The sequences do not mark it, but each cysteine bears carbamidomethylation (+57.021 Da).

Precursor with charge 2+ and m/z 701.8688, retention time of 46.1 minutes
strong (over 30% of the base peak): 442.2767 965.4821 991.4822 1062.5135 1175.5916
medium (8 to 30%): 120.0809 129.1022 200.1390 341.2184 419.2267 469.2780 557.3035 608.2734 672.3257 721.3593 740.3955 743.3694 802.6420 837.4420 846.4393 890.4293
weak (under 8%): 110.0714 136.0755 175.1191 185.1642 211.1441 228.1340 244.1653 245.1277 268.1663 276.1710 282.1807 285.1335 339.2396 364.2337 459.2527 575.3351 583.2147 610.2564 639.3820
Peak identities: 175.1191 y1; 442.2767 y4; 557.3035 y5; 672.3257 y6; 743.3694 y7; 890.4293 y8; 991.4822 y9; 1062.5135 y10; 1175.5916 y11; 228.1340 b2; 341.2184 b3; 846.4393 b8; 200.1390 a2; 211.1441 internal-PL; 268.1663 internal-GPL; 120.0809 imm. F
Best hit: NLLATFADDGPLR 0.99
PTMs: none
Chemical formula: C62H99N17O20
Calculated mass: 1401.7252 Da
Precursor mass error: -1.6 ppm
Explained intensity: 57%
Backbone bonds with an ion: 9 of 12
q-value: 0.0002
Protein: WD40 repeat-containing protein SMU1 (PPAR00522_LOCUS22312, A0A7S0VM30)
Order not shown by the fragments: N1-L2, G10-L12

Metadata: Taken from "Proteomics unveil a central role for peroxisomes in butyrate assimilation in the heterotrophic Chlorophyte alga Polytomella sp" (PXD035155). Origin (species): Polytomella sp. SAG 198.80. Sample conditions: strain: SAG 198.80; material: cells; medium: HBP medium with butyrate (1 gC/L); time: exponential growth phase. The peptides come from proteins digested with trypsin. The instrument used was Q Exactive HF.